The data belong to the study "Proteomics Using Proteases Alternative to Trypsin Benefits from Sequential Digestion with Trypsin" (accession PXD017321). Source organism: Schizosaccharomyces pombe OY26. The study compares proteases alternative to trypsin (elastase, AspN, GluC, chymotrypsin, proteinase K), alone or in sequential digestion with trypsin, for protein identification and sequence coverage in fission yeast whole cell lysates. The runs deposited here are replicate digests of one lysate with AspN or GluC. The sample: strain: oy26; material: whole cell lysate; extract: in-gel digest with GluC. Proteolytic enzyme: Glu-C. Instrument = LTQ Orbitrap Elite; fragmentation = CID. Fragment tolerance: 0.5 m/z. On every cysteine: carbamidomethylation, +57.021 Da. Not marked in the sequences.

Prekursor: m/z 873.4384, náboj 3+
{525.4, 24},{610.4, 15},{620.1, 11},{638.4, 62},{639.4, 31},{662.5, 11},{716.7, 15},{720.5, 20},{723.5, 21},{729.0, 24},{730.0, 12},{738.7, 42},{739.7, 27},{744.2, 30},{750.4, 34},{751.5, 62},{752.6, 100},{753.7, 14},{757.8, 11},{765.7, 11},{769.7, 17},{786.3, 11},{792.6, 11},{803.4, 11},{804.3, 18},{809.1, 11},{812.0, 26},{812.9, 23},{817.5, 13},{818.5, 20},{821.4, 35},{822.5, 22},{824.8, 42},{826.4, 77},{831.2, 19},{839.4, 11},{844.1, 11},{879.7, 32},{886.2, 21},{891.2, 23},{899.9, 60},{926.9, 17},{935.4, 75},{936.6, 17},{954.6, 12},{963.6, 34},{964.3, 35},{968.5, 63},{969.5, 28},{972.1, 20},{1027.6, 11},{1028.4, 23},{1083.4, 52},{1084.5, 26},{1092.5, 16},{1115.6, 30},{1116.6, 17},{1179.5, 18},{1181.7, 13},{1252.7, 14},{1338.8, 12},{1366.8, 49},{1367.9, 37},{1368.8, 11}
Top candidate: ARSPIILQTSNGGAHFFAGKESSNE (confidence 99%)
PTMs: none
Molecular formula: C113H176N34O38
Calculated monoisotopic mass: 2617.2885 Da
Mass error: +1.9 ppm
Intensity explained: 60%
Source protein: Fructose-bisphosphate aldolase (fba1, P36580)
Organism: Schizosaccharomyces pombe
Measured neutral mass: 2617.293 Da
Residues the ladder does not order: A1-I5, T9-N11, S22-N24
Fragment assignments:
752.6,b15²⁺
826.4,b16²⁺
935.4,b18²⁺
968.5,y9
751.5,b7
638.4,b6
899.9,b17²⁺
1366.8,b14
824.8,b24³⁺
1367.9,b14 13C
821.4,y8
963.6,b19²⁺
750.4,y7
879.7,b8
639.4,b6 13C
1115.6,y10
969.5,y9 13C
525.4,b5
822.5,y8 13C
723.5,a7
1116.6,y10 13C
1092.5,b21²⁺
1252.7,y11
1181.7,b11
954.6,b19-H2O²⁺
1027.6,b20²⁺
803.4,y8-H2O
620.1,b12²⁺
662.5,y12²⁺